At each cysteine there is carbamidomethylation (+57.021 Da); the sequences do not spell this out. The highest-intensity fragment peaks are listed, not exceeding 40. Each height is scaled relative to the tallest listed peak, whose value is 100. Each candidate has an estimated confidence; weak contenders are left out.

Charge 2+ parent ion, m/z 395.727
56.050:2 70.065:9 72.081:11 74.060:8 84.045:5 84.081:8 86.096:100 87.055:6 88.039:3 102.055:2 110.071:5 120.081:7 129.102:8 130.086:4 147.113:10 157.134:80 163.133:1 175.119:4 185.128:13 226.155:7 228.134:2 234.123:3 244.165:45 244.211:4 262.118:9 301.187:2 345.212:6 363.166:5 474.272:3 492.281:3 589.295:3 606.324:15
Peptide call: ALNFTPK (almost certain)
Modified residues: none
Formula: C37H59N9O10
Explained intensity: 90%
Bonds covered: 5 of 6
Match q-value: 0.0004
Protein match: Phenylalanine--tRNA ligase beta subunit (pheT, P56145)
Species: Helicobacter pylori
Neutral mass: 789.439 Da
What each peak is: 147.113 y(1), 244.165 y(2), 345.212 y(3), 492.281 y(4), 606.324 y(5), 185.128 b(2), 129.102 y(1)-18, 130.086 y(1)-17, 226.155 y(2)-18, 474.272 y(4)-18, 589.295 y(5)-17, 157.134 a(2), 228.134 LN internal, 234.123 NF-28 internal, 262.118 NF internal, 363.166 NFT internal, 70.065 Imm-P, 74.060 Imm-T, 84.081 Imm-K-17, 86.096 Imm-L/I, 87.055 Imm-N, 120.081 Imm-F

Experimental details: Recorded for this sample: organism: Helicobacter pylori. Protein digestion was performed with trypsin.